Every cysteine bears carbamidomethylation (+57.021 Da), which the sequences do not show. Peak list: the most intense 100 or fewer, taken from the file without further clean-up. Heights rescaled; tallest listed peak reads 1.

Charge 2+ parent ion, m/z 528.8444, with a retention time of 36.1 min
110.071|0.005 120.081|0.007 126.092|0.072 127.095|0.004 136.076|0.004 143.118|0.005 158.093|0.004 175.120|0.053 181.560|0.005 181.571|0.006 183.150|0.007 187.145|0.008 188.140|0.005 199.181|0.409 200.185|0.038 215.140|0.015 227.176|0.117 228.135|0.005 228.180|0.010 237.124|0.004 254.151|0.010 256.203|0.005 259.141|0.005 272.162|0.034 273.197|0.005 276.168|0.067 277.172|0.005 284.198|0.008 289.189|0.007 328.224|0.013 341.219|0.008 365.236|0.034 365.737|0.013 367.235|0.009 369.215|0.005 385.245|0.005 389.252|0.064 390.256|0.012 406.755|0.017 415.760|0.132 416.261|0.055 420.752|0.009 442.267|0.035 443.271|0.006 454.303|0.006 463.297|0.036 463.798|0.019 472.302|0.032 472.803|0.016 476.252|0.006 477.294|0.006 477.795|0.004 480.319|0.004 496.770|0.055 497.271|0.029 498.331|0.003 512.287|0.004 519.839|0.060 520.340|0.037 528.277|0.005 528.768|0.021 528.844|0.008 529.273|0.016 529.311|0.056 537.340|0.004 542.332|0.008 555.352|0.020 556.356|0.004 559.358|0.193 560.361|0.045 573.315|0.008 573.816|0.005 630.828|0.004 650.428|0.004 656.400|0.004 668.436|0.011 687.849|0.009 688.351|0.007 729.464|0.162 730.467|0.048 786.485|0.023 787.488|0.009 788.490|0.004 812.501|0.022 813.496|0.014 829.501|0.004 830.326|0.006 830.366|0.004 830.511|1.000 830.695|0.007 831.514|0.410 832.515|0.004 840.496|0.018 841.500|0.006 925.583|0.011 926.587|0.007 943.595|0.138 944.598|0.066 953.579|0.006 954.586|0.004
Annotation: {"175.120": "y1 +R", "276.168": "y2 +T", "389.252": "y3 +I", "559.358": "y4 +K(ac)", "729.464": "y5 +K(ac)", "365.236": "y5^2+", "830.511": "y6 +T", "415.760": "y6^2+", "943.595": "y7 +I", "472.302": "y7^2+", "227.176": "b2 +II", "328.224": "b3 +T", "498.331": "b4 +K(ac)", "668.436": "b5 +K(ac)", "158.093": "y1-NH3", "259.141": "y2-NH3", "542.332": "y4-NH3", "812.501": "y6-H2O", "406.755": "y6-H2O^2+", "925.583": "y7-H2O", "463.297": "y7-H2O^2+", "480.319": "b4-H2O", "650.428": "b5-H2O", "199.181": "a2", "519.839": "parent-H2O^2+", "528.844": "parent^2+", "187.145": "int. IT-CO", "215.140": "int. IT", "254.151": "int. TK(ac)-H2O", "256.203": "int. K(ac)I-CO", "272.162": "int. TK(ac)", "284.198": "int. K(ac)I", "341.219": "int. K(ac)K(ac)", "367.235": "int. ITK(ac)-H2O", "385.245": "int. ITK(ac)", "442.267": "int. TK(ac)K(ac)", "454.303": "int. K(ac)K(ac)I", "555.352": "int. ITK(ac)K(ac)", "126.092": "Imm-K(ac)-NH3", "143.118": "Imm-K(ac)", "127.095": "Imm-K(ac)-NH3 isotope", "200.185": "a2 isotope", "228.180": "b2 isotope", "277.172": "y2 isotope", "365.737": "y5^2+ isotope", "390.256": "y3 isotope", "416.261": "y6^2+ isotope", "443.271": "int. TK(ac)K(ac) isotope", "463.798": "y7-H2O^2+ isotope", "472.803": "y7^2+ isotope", "520.340": "parent-H2O^2+ isotope", "556.356": "int. ITK(ac)K(ac) isotope", "560.361": "y4 isotope", "730.467": "y5 isotope", "831.514": "y6 isotope", "832.515": "y6 2nd isotope", "926.587": "y7-H2O isotope", "944.598": "y7 isotope"}
Top candidate: IITK(ac)K(ac)ITR (confidence 90%)
Modified residues: acetylation on K4 and acetylation on K5
Chemical formula: C48H89N13O13
Mass error: +3.8 ppm
Intensity explained: 90%
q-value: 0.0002
Taxon: Saccharomyces cerevisiae
Stretches of unproven order: none

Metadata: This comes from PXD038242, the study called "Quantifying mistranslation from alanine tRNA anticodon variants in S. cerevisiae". Species sampled: Saccharomyces cerevisiae. The sample: material: cells; medium: medium lacking leucine and uracil. The peptides result from digestion with trypsin. The measurements used Orbitrap Eclipse as the mass spectrometer and HCD for fragmentation.